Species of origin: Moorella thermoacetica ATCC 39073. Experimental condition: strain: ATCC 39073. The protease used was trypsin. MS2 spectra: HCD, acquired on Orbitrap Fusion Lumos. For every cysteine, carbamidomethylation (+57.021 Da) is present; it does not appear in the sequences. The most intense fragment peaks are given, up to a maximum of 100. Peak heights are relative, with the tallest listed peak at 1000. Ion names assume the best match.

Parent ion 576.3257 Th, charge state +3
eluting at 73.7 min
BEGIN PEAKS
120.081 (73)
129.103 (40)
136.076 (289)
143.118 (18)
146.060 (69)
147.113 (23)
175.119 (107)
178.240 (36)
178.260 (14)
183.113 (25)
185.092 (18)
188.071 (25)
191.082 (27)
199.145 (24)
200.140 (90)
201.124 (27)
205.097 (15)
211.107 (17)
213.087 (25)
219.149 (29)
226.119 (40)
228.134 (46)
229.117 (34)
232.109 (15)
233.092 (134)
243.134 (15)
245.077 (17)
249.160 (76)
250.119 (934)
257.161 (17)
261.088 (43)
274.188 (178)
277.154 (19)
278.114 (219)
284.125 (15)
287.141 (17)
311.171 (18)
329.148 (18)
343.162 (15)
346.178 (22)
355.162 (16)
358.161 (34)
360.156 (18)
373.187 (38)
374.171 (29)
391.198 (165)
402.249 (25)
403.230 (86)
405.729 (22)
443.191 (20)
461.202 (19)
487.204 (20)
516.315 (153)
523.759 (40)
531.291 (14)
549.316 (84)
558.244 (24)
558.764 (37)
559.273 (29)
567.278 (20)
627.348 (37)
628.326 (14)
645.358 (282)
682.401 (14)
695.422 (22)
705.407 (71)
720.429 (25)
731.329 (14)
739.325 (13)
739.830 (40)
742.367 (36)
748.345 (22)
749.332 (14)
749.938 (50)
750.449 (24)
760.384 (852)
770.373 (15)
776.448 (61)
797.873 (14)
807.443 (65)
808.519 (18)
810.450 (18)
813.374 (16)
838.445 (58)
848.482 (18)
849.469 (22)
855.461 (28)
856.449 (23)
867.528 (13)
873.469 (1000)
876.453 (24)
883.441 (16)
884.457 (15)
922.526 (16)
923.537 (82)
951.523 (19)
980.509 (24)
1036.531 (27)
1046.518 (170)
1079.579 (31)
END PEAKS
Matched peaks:
| m/z | ion |
|---|---|
| 120.081 | Imm-F |
| 175.119 | y1 |
| 201.124 | a2 |
| 211.107 | b2-H2O |
| 229.117 | b2 |
| 343.162 | b3 |
| 402.249 | y3 |
| 531.291 | b10-H2O²⁺ |
| 549.316 | y4 |
| 705.407 | y6 |
| 749.938 | y13²⁺ |
| 776.448 | y7 |
| 807.443 | y14²⁺ |
| 810.450 | a7 |
| 838.445 | b7 |
| 923.537 | a8 |
| 951.523 | b8 |
| 1079.579 | b10 |
Peptide candidates: {"LDNERPLIAGVFINR": "90%"}
PTMs: none | Molecular formula: C77H127N23O22 | Calculated mass: 1725.9526 Da | Mass error: +1.5 ppm | Matched intensity: 12% | Backbone bonds with an ion: 10 of 14 | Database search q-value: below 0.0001 | Neutral mass: 1725.955 Da
Likely co-fragmented peptide: NYLDELEVR (2+), giving y2 274.188, b2 278.114, b3 391.198, y3 403.230, y4 516.315, y5 645.358, y6 760.384, y7 873.469, y8 1036.531